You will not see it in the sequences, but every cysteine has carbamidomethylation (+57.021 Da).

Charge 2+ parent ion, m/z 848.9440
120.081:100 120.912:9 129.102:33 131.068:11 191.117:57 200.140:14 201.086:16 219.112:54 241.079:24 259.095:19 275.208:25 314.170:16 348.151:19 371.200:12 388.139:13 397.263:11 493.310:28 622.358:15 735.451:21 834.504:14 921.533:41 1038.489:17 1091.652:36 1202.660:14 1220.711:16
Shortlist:
  FAEEEGLSVLEAFKK | 99%
Modifications: none | Elemental formula: C78H121N17O25 | Monoisotopic mass: 1695.8720 Da | Mass error: +0.9 ppm | Explained intensity: 79% | Bond coverage: 10 of 14 | From protein: Glutamine--fructose-6-phosphate aminotransferase [isomerizing] (glmS, Q97SQ9) | Protein positions: 133-147 | Protein's organism: Streptococcus pneumoniae | Observed mass: 1695.873 Da
Peak labels: imm F = 120.081, y1-18 = 129.102, a2 = 191.117, AE internal = 201.086, b2 = 219.112, y2 = 275.208, LEA internal = 314.170, b3 = 348.151, y4 = 493.310, y5 = 622.358, y6 = 735.451, y7 = 834.504, y8 = 921.533, y10 = 1091.652, y11-18 = 1202.660, y11 = 1220.711

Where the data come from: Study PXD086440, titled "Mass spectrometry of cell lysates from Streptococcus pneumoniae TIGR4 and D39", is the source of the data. Organisms in this study: Streptococcus pneumoniae TIGR4 and Streptococcus pneumoniae D39. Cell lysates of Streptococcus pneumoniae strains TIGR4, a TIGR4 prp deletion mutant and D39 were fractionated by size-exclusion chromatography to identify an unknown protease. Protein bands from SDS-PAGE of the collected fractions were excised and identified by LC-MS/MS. Experimental condition: strain: TIGR4; genotype: wild type; material: cell lysate; extract: size-exclusion fractions 4-5, >10 kDa, SDS-PAGE band. Peptides were produced with trypsin as the protease. The instrument used was Q Exactive HF.